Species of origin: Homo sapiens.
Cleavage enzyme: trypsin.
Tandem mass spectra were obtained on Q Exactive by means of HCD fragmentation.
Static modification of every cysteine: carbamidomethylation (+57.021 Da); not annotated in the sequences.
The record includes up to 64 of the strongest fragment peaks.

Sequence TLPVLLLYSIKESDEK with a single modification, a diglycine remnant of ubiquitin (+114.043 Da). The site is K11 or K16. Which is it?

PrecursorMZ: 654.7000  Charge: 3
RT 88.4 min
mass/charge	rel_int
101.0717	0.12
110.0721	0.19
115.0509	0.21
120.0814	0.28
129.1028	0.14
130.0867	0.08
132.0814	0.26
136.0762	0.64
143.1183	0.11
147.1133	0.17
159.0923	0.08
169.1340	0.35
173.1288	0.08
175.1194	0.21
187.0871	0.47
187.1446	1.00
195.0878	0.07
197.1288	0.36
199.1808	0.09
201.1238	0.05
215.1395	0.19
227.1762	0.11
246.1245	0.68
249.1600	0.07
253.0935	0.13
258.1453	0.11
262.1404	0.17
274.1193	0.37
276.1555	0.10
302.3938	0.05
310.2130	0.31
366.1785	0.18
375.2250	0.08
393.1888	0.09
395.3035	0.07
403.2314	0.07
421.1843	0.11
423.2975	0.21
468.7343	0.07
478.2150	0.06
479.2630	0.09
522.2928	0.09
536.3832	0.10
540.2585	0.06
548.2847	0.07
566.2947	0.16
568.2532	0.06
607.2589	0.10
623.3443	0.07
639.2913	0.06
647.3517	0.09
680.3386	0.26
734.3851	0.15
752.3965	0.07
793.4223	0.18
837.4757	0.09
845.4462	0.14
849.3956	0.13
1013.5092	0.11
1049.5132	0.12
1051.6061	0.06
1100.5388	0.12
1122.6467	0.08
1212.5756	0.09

K11 carries the modification: TLPVLLLYSIK[GG]ESDEK. y(1) at 147.1133, y(2) at 276.1555 and y(5) at 607.2589 can be matched with the modification on K11, but not with it on K16.

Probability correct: 0.99
Marked peaks: 187.1446 -> a(2) | 136.0762 -> Y immonium | 187.0871 -> y(3)-H2O 2+ | 197.1288 -> b(2)-H2O | 310.2130 -> internal-LPV | 423.2975 -> internal-LPVL | 215.1395 -> b(2) | 147.1133 -> y(1) | 129.1028 -> y(1)-H2O | 849.3956 -> y(6) | 1049.5132 -> y(8) | 258.1453 -> y(2)-H2O | 276.1555 -> y(2) | 607.2589 -> y(5) | 536.3832 -> internal-PVLLL | 1212.5756 -> y(9) | 130.0867 -> y(1)-NH3 | 478.2150 -> y(4)
Probably co-isolated: DHLLSVSLSGYINYLDR, charge 3, m/z 655.68; its peaks: 175.1194 -> y(1) | 253.0935 -> b(2) | 366.1785 -> b(3) | 403.2314 -> y(3) | 479.2630 -> b(4) | 566.2947 -> b(5) | 680.3386 -> y(5) | 752.3965 -> b(7) | 793.4223 -> y(6) | 1013.5092 -> y(8) | 1100.5388 -> y(9)